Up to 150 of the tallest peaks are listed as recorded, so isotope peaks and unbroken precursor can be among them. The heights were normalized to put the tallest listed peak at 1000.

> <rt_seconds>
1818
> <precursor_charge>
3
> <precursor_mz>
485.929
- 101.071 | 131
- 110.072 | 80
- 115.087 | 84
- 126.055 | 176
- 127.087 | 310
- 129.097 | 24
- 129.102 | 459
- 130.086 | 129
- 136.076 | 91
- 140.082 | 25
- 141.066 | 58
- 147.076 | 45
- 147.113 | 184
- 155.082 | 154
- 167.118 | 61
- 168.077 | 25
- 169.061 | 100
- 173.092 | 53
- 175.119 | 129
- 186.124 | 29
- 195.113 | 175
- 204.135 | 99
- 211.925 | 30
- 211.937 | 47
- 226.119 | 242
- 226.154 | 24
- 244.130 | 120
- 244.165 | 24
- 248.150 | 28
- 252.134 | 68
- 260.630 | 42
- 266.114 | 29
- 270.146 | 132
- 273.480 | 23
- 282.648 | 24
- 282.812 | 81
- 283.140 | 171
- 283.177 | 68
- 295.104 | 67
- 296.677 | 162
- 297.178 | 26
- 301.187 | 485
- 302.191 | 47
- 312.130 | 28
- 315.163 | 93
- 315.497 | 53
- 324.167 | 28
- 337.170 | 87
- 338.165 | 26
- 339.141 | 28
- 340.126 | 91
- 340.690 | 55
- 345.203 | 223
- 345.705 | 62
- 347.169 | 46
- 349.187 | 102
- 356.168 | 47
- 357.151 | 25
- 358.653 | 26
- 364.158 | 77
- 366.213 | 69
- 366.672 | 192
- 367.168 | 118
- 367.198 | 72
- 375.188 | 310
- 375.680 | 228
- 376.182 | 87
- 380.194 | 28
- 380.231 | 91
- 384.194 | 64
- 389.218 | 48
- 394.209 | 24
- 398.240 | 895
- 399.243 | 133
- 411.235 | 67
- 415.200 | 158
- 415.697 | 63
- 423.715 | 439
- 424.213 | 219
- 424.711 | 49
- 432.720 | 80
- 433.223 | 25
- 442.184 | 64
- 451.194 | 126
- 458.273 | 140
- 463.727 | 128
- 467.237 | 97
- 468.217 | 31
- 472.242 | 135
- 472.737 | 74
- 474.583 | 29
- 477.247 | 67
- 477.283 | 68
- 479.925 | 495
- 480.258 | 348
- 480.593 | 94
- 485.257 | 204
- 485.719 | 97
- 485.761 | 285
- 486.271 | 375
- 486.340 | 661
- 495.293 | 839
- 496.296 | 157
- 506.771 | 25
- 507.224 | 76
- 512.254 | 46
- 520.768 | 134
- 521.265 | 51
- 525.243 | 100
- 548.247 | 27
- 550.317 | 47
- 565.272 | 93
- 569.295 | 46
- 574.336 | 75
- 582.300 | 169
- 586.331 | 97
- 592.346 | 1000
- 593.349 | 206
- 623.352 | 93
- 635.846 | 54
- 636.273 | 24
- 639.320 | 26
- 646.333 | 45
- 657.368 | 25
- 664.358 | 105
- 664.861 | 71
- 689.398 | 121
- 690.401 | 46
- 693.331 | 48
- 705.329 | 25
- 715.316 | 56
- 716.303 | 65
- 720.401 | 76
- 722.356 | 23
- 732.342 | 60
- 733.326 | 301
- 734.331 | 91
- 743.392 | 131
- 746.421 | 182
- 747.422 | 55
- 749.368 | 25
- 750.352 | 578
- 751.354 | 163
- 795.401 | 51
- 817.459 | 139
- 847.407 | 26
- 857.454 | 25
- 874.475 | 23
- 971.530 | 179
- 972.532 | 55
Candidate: QGGNKPQGPPPPPGK
P(correct): 99%
PTMs: none
Formula: C64H102N20O19
Bond coverage: 13 of 14
Organism: Homo sapiens
Residues whose order the peaks leave open: G3-N4
Ions assigned:
101.071 a1
127.087 internal GP-28
129.102 y1-18
130.086 y1-17
147.113 y1
155.082 internal GP
167.118 internal PP-28
168.077 b2-18
169.061 b2-17
186.124 y2-18
195.113 internal PP
204.135 y2
226.119 internal PQ
226.154 internal KP
248.150 y5^2+
252.134 internal GPP
282.648 b6-18^2+
283.140 b6-17^2+
283.177 y3-18
296.677 y6^2+
297.178 y6^2+ 13C
301.187 y3
302.191 y3 13C
339.141 b4-18
340.126 b4-17
345.203 y7^2+
345.705 y7^2+ 13C
347.169 b7-17^2+
349.187 internal GPPP
357.151 b4
375.188 b8-18^2+
375.680 b8-17^2+
376.182 b8-17^2+ 13C
380.194 internal PQGP
380.231 y4-18
384.194 b8^2+
389.218 internal PPPP
398.240 y4
399.243 y4 13C
411.235 internal KPQG
423.715 b9-18^2+
424.213 b9-18^2+ 13C
424.711 b9-18^2+ 13C2
432.720 b9^2+
433.223 b9^2+ 13C
467.237 b5-18
468.217 b5-17
472.242 b10-18^2+
472.737 b10-17^2+
477.247 internal PQGPP
479.925 parent-18^3+
480.258 parent-18^3+ 13C
480.593 parent-18^3+ 13C2
486.271 internal PPPPP
495.293 y5
496.296 y5 13C
520.768 b11-18^2+
521.265 b11-18^2+ 13C
550.317 y11^2+
565.272 b6-17
569.295 b12-18^2+
582.300 b6
592.346 y6
593.349 y6 13C
635.846 y13^2+
646.333 b14-18^2+
664.358 y14^2+
664.861 y14^2+ 13C
689.398 y7
690.401 y7 13C
693.331 b7-17
746.421 y8
747.422 y8 13C
749.368 b8-18
750.352 b8-17
751.354 b8-17 13C
847.407 b9-17
857.454 y9-17
874.475 y9
971.530 y10
972.532 y10 13C

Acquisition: The biological material was derived from Homo sapiens. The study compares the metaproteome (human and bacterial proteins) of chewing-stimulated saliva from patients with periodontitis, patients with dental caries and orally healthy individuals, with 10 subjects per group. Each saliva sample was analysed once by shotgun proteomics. Recorded for this sample: material: stimulated saliva; extract: LysC and trypsin digest; method: nano-LC C18 reversed phase, Q Exactive HF, top12 DDA HCD. Tandem mass spectra were obtained by HCD.